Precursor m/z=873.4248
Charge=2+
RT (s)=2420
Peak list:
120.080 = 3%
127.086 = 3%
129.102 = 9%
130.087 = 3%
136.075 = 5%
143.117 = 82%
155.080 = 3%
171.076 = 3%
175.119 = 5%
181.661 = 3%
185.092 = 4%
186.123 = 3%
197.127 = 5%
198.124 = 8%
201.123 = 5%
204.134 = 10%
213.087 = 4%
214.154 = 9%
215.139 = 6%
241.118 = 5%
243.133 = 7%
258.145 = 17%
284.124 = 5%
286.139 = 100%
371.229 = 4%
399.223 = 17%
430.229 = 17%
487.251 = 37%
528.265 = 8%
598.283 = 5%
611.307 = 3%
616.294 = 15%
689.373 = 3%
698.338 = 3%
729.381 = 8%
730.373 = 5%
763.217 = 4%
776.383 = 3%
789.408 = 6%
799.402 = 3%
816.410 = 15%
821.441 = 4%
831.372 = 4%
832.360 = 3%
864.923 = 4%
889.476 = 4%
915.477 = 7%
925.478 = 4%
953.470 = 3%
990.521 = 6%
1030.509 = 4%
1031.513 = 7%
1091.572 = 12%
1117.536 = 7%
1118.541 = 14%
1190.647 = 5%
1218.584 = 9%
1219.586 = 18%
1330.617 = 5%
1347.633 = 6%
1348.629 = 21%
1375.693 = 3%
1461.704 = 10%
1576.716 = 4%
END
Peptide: (+57.02)-LDIETSDVSLEGPEGK
Est. probability: 0.50
Not ruled out: LD(+57.02)IETSDVSLEGPEGK, probability 0.20
Same sequence; the site is what is uncertain.
Fragment assignments, taking the likeliest candidate: b2 at 286.139 | a1 at 143.117 | y5 at 487.251 | b3 at 399.223 | y4 at 430.229 | a2 at 258.145 | y8 at 816.410 | y6 at 616.294 | y2 at 204.134 | y12 at 1218.584 | y1-H2O at 129.102 | b4 at 528.265 | y7 at 729.381 | IE internal at 243.133 | y9 at 915.477 | y11 at 1117.536 | IE-CO internal at 215.139 | y13 at 1347.633 | y6-H2O at 598.283 | EGP internal at 284.124 | SL internal at 201.123 | a3 at 371.229 | b7 at 831.372 | y10 at 1030.509 | y1-NH3 at 130.087 | b5-H2O at 611.307 | y2-H2O at 186.123 | GP-CO internal at 127.086 | GP internal at 155.080 | b6-H2O at 698.338

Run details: Taxon: Mus musculus. Sample conditions: material: keratinocytes; genotype: Cre-inducible TurboID-MAP3K1 transgenic. Cleaved with trypsin. Mass spectrometer: Orbitrap Eclipse. Fragmentation method: HCD.